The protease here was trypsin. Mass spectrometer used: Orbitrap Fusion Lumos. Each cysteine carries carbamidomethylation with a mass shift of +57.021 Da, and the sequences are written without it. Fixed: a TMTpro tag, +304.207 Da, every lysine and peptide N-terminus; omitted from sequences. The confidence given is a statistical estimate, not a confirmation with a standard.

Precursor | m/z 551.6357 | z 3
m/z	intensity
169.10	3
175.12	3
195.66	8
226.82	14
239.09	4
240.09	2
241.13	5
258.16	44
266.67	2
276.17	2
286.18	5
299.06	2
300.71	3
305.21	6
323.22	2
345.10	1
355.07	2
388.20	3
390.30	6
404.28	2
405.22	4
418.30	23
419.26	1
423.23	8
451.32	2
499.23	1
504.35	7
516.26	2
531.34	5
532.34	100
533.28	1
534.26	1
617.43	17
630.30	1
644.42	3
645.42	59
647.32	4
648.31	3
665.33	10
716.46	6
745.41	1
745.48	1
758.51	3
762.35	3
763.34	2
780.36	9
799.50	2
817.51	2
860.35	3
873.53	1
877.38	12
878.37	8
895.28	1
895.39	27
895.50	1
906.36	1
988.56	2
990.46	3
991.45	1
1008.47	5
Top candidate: INLLDDNQFTR
Confidence in the match: very high, 99%
Intensity explained: 81% | Bond coverage: 9 of 10 | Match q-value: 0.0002 | Neutral mass: 1651.885 Da
Fragment assignments:
175.12 → y1
258.16 → y2-H2O
276.17 → y2
305.21 → tag ion
345.10 → internal DDN
390.30 → a1
405.22 → y3-H2O
418.30 → b1
423.23 → y3
504.35 → a2
532.34 → b2
533.28 → y4-H2O
534.26 → y4-NH3
617.43 → a3
645.42 → b3
647.32 → y5-H2O
648.31 → y5-NH3
665.33 → y5
758.51 → b4
762.35 → y6-H2O
763.34 → y6-NH3
780.36 → y6
873.53 → b5
877.38 → y7-H2O
878.37 → y7-NH3
895.39 → y7
988.56 → b6
990.46 → y8-H2O
991.45 → y8-NH3
1008.47 → y8